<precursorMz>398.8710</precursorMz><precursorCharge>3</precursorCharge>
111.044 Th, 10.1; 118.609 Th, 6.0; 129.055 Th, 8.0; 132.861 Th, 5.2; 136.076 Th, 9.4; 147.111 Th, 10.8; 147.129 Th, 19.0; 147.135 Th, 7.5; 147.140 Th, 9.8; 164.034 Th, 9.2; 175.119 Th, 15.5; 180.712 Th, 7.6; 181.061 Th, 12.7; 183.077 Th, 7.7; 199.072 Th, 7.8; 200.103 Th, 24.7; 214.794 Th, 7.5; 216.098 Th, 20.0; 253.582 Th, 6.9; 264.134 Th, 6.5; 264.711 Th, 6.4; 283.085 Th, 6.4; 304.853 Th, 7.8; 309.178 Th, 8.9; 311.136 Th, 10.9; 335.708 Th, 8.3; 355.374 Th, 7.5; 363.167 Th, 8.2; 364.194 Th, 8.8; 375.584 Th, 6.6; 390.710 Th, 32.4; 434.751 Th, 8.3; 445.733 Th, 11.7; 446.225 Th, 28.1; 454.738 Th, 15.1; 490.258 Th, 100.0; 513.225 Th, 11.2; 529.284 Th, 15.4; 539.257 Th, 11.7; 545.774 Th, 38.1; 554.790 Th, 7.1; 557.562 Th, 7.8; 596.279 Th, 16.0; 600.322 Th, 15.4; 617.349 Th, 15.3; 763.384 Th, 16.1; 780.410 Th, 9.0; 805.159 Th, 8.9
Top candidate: SQAQYAGTGRR (confidence 99%)
Modified residues: none
Cleavages seen: 5 of 10
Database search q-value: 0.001
Species: Streptococcus pneumoniae
Order not shown by the fragments: S1-Q2, A6-R10
Annotation: 136.076 -> imm. Y; 175.119 -> y_1; 199.072 -> b_2-NH3; 200.103 -> int QA; 216.098 -> b_2; 309.178 -> y_6^2; 363.167 -> int AQY; 390.710 -> y_7^2; 445.733 -> y_8-H2O^2; 446.225 -> y_8-NH3^2; 454.738 -> y_8^2; 490.258 -> y_9^2; 529.284 -> y_5-NH3; 545.774 -> y_10-NH3^2; 600.322 -> y_6-NH3; 617.349 -> y_6; 763.384 -> y_7-NH3; 780.410 -> y_7

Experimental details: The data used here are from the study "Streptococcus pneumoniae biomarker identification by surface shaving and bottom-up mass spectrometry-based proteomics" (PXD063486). Derived from Streptococcus pneumoniae. Conditions of this sample: strain: CCUG 17113; material: intact cells (surface-shaved peptides); medium: Columbia agar with 5% horse blood; time: 18 h (stationary phase); extract: trypsin surface shaving; method: Orbitrap Fusion Lumos, DDA. Proteins were proteolysed with trypsin.